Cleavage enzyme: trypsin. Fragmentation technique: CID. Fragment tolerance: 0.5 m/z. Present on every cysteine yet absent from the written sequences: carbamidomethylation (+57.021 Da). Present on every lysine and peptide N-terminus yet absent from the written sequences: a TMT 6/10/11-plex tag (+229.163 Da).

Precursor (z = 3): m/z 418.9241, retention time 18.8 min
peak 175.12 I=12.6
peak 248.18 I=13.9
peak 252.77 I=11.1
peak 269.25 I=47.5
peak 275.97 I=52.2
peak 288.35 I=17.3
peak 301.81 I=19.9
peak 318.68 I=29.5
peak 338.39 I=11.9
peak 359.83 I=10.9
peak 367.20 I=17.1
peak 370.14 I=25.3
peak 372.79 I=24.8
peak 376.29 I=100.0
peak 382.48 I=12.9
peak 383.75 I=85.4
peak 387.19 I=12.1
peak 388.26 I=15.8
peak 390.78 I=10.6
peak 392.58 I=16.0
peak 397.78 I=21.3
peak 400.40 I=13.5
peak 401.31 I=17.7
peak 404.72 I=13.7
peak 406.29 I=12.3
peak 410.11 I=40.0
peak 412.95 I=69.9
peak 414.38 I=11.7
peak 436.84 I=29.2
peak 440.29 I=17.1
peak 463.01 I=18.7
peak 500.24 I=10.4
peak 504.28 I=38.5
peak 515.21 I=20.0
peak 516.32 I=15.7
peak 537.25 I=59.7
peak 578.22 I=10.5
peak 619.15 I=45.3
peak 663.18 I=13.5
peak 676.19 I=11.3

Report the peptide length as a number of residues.
A total of 7 residues.

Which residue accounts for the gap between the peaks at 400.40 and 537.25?
Peak-to-peak difference 136.85; matches histidine (H), residue mass 137.06.

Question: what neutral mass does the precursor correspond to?
1253.750 Da, the result of (m/z minus 1.00728) times 3.

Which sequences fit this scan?
VAHVDQK
Match probability: 95%

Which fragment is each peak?
504.28 (y2+), 252.77 (y2++), 619.15 (y3+), 359.83 (y4++), 400.40 (b2+), 537.25 (b3+), 269.25 (b3++), 318.68 (b4++), 440.29 (b6++), 376.29 (y1+ or b5++), 412.95 (prec-H2O+++)

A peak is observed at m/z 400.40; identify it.
For m/z 400.40, the assignment is b2+: the first 2 residues (VA), charge 1+.